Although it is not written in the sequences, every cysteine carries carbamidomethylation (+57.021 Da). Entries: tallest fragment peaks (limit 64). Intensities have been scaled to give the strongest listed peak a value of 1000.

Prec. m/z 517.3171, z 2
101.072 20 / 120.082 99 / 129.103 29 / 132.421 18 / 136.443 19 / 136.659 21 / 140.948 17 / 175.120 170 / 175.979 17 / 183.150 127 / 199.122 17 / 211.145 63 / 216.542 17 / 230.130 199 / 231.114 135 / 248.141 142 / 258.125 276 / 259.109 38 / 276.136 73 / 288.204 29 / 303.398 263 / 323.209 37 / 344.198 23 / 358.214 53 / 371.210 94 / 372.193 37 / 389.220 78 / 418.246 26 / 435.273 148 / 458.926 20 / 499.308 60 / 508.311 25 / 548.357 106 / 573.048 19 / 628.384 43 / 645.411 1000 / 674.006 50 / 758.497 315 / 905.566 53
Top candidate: QFLPIFLR
ID confidence: 99%
Mods: none
Elemental formula: C52H80N12O10
Precursor error: +7.4 ppm
Matched intensity: 77%
Backbone bonds with an ion: 7 of 7
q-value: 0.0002
Protein match: NADPH:adrenodoxin oxidoreductase, mitochondrial (dare, Q9V3T9)
Precursor neutral mass: 1032.620 Da
Labelled peaks:
101.072	a1
120.082	imm F
175.120	y1
183.150	internal LP-28
211.145	internal LP
248.141	a2
258.125	b2-18
259.109	b2-17
276.136	b2
288.204	y2
323.209	y5(2+)
358.214	internal FLP
371.210	b3-18
372.193	b3-17
389.220	b3
418.246	y3-17
435.273	y3
508.311	p-18(2+)
548.357	y4
628.384	y5-17
645.411	y5
758.497	y6
905.566	y7

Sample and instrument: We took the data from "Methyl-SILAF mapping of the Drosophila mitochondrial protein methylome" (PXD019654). Derived from Drosophila melanogaster. The proteins underwent trypsin digestion. How were the ions fragmented? By HCD.